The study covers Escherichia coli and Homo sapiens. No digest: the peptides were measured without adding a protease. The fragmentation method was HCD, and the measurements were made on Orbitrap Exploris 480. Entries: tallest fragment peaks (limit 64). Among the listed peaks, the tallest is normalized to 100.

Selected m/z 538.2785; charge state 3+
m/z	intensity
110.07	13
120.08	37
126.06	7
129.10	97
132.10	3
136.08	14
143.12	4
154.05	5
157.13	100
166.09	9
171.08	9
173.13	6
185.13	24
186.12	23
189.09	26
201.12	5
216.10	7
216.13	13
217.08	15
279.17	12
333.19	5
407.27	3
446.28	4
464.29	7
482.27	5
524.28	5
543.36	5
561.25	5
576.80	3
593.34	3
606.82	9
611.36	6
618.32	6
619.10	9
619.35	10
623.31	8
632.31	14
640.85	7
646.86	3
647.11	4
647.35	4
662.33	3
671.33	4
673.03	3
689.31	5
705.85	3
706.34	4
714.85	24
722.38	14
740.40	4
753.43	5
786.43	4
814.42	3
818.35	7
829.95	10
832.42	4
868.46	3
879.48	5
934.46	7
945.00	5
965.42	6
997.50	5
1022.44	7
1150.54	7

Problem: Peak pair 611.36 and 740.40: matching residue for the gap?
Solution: A difference of 129.04 is observed; it matches glutamate (E), residue mass 129.04.

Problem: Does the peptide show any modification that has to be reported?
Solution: Nope.

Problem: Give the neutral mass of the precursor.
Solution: Computed: 1611.814 Da. Method: (m/z − 1.00728) × 3.

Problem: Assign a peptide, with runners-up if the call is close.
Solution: {"ALSESKEQEFGKLF": 0.99}

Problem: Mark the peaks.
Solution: immonium F 120.08 | a2 157.13 | y1 166.09 | b2 185.13 | y2 279.17 | internal FGK 333.19 | y3 407.27 | y4-H2O 446.28 | y4 464.29 | y10++ 606.82 | y5 611.36 | y11-H2O++ 662.33 | y12-H2O++ 705.85 | y12-NH3++ 706.34 | y12++ 714.85 | y6-H2O 722.38 | y6 740.40 | y7 868.46 | y8 997.50

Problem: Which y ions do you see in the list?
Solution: y1, y2, y3, y4, y5, y6, y7, y8, y10 and y12.